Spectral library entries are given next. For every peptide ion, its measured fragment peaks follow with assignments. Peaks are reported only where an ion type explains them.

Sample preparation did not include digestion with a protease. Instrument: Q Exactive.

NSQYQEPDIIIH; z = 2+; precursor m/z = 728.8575
  pic 156.077 / 100.0 y1
  pic 707.409 / 89.2 y6
  pic 330.141 / 68.5 b3
  pic 439.256 / 58.1 int PDII
  pic 269.161 / 57.8 y2
  pic 326.171 / 55.1 int PDI
  pic 1127.578 / 48.1 y9
  pic 230.114 / 37.0 int QE-CO
  pic 312.130 / 35.5 b3-H2O
  pic 947.483 / 35.3 y8-NH3
  pic 292.129 / 32.8 int QY
  pic 552.341 / 29.5 int PDIII
  pic 382.245 / 29.4 y3
  pic 213.087 / 27.5 int PD
  pic 202.082 / 25.4 b2
  pic 818.440 / 20.5 y7-H2O
  pic 836.453 / 19.9 y7
  pic 216.098 / 19.5 int SQ
  pic 258.109 / 18.9 int QE
  pic 493.204 / 18.8 b4
  pic 964.512 / 18.2 y8
  pic 421.172 / 16.5 int YQE
  pic 403.161 / 15.2 int YQE-H2O
  pic 946.495 / 7.6 y8-H2O
  pic 495.329 / 7.3 y4
  pic 455.214 / 6.5 int EPDI
  pic 610.350 / 5.7 y5
  pic 251.150 / 5.3 y2-H2O
  pic 184.072 / 3.4 b2-H2O
How sure: very strong